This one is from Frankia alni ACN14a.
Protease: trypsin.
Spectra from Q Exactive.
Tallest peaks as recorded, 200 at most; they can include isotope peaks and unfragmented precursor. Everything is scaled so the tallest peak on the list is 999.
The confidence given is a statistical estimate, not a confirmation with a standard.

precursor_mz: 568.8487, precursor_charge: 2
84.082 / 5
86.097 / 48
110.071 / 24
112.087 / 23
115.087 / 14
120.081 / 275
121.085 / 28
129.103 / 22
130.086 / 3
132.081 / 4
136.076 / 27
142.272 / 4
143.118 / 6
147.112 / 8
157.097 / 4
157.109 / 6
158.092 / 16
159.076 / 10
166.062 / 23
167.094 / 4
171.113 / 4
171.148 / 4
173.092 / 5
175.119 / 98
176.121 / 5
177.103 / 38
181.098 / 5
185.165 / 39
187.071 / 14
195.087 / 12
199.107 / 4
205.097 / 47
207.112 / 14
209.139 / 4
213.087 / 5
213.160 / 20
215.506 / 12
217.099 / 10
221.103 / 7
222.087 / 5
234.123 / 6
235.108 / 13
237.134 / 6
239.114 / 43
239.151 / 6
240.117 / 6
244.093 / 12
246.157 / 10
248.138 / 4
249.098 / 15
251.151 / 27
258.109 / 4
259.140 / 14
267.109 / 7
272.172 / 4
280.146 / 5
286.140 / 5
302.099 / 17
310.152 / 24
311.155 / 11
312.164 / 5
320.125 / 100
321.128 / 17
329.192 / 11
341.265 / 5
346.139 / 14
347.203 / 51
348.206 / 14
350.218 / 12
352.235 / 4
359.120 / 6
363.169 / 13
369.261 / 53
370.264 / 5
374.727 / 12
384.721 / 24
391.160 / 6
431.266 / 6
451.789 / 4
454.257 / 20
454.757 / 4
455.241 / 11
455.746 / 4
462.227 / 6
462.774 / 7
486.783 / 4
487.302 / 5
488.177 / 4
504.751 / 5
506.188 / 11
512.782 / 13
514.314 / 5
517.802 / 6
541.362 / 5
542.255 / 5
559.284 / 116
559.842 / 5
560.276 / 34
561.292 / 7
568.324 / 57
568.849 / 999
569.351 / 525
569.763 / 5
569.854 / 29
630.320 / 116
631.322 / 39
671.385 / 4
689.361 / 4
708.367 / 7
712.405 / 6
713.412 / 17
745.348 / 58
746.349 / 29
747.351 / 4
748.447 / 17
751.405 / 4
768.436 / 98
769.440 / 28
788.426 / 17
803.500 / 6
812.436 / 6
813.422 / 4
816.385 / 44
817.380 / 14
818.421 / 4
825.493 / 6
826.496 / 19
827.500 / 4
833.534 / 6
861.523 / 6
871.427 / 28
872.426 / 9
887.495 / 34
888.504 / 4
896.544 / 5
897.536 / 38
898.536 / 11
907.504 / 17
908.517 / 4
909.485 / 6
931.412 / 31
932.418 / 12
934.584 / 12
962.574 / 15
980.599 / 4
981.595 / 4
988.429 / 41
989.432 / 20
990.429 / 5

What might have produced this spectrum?
LVRPGPQITR 0.99

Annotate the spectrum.
86.10 is imm L/I; 112.09 is imm R-NH3; 157.11 is y1-H2O; 158.09 is y1-NH3; 175.12 is y1; 176.12 is y1+i; 185.17 is a2; 213.16 is b2; 259.14 is y2-NH3; 341.27 is a3; 352.24 is b3-NH3; 369.26 is b3; 370.26 is b3+i; 374.73 is b7(2+); 384.72 is y7(2+); 431.27 is b8(2+); 454.26 is y8-NH3(2+); 454.76 is y8-NH3(2+)+i; 462.77 is y8(2+); 559.84 is parent-H2O(2+); 568.85 is parent(2+); 569.35 is parent(2+)+i; 569.85 is parent(2+)+2i; 671.39 is y6; 748.45 is b7; 751.41 is y7-NH3; 768.44 is y7; 769.44 is y7+i; 833.53 is a8; 861.52 is b8; 907.50 is y8-NH3; 934.58 is a9; 962.57 is b9
Further peaks fit a co-eluting peptide: FGDADAPDTAR (2+), giving 205.10 is b2; 246.16 is y2; 320.13 is b3; 347.20 is y3; 391.16 is b4; 462.23 is y4; 506.19 is b5; 559.28 is y5; 630.32 is y6; 745.35 is y7; 816.39 is y8; 931.41 is y9; 988.43 is y10